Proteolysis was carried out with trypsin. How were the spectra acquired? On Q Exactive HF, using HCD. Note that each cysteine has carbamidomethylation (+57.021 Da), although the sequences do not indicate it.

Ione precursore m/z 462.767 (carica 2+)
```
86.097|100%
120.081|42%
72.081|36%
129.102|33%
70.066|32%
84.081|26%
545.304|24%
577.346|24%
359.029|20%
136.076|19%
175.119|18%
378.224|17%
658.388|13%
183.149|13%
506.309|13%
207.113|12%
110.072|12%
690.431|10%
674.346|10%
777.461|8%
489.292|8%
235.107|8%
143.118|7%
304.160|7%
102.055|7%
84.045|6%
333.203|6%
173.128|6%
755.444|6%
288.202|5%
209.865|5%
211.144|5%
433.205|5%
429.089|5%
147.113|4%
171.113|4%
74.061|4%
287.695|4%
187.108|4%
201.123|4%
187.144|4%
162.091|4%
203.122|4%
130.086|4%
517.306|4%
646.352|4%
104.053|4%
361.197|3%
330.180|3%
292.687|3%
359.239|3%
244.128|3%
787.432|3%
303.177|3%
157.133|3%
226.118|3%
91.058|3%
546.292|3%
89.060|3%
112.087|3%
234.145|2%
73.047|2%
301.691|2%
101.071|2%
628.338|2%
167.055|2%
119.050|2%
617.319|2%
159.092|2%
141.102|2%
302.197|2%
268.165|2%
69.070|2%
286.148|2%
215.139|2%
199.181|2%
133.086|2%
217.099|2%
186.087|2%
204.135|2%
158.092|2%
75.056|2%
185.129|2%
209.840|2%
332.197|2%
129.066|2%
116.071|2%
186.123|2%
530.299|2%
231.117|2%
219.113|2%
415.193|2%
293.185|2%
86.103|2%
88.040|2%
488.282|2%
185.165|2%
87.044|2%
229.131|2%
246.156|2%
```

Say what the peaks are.
- y1 +R, 175.119
- y2 +A, 246.156
- y3 +I, 359.239
- y4 +F, 506.309
- y5 +A, 577.346
- y6 +I, 690.431
- y7 +S, 777.461
- b2 +FS, 235.107
- y1-17, 158.092
- y2-17, 229.131
- b2-18, 217.099
- b3-18, 330.180
- a2, 207.113
- internal IAF, 332.197
- imm. L/I, 86.097
- imm. R-17, 112.087
- imm. F, 120.081

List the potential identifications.
- FSIAFIAR (prob. 99%)

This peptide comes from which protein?
Thiol proteinase inhibitor (KNG1, A0A384D9F9, Ursus maritimus), residues 315 to 322.

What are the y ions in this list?
y1, y2, y3, y4, y5, y6 and y7.

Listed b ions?
b2.